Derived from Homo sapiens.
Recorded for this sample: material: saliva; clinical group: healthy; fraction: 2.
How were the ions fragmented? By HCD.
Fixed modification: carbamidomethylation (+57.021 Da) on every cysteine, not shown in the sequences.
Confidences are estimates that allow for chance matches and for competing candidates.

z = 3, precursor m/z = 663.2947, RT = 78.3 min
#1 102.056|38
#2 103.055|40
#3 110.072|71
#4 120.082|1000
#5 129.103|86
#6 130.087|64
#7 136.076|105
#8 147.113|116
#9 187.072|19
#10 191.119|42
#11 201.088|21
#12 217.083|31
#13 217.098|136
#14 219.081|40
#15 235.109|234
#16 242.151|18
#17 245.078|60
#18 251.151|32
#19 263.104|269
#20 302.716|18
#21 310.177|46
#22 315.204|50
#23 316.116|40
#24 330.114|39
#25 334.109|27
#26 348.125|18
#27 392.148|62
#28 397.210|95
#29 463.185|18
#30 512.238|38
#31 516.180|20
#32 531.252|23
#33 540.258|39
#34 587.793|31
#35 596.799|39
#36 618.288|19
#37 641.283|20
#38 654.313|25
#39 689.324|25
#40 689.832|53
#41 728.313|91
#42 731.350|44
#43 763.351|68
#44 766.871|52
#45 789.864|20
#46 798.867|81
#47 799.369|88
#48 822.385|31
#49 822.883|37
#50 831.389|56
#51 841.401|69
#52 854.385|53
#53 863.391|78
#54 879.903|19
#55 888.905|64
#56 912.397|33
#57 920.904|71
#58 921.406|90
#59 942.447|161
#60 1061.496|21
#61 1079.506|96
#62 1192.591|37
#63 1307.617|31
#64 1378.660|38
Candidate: FDEAM[+15.9949]ADLHTLSEDSYK
Reliability: firm, 99%
Modifications: oxidation on M5
Elemental formula: C85H126N20O33S
Mass error: +5.3 ppm
Measured neutral mass: 1986.862 Da
Order taken from the database: none
Fragment ions:
147.113 → y1
310.177 → y2
397.210 → y3
512.238 → y4
641.283 → y5
728.313 → y6
841.401 → y7
942.447 → y8
1079.506 → y9
540.258 → y9++
1192.591 → y10
596.799 → y10++
1307.617 → y11
654.313 → y11++
1378.660 → y12
689.832 → y12++
763.351 → y13++
798.867 → y14++
863.391 → y15++
920.904 → y16++
263.104 → b2
392.148 → b3
463.185 → b4
129.103 → y1-H2O
130.087 → y1-NH3
1061.496 → y9-H2O
531.252 → y9-H2O++
587.793 → y10-H2O++
731.350 → y13-CH4SO++
766.871 → y14-CH4SO++
789.864 → y14-H2O++
831.389 → y15-CH4SO++
854.385 → y15-H2O++
888.905 → y16-CH4SO++
912.397 → y16-NH3++
235.109 → a2
187.072 → AD internal
201.088 → EA internal
217.083 → SE internal
219.081 → AM[+15.9949] internal
245.078 → DE internal
251.151 → LH internal
316.116 → DEA internal
330.114 → EAM[+15.9949]-H2O internal
334.109 → M[+15.9949]AD internal
348.125 → EAM[+15.9949] internal
102.056 → imm(E)
110.072 → imm(H)
120.082 → imm(F)
136.076 → imm(Y)
799.369 → y14++ M+1
921.406 → y16++ M+1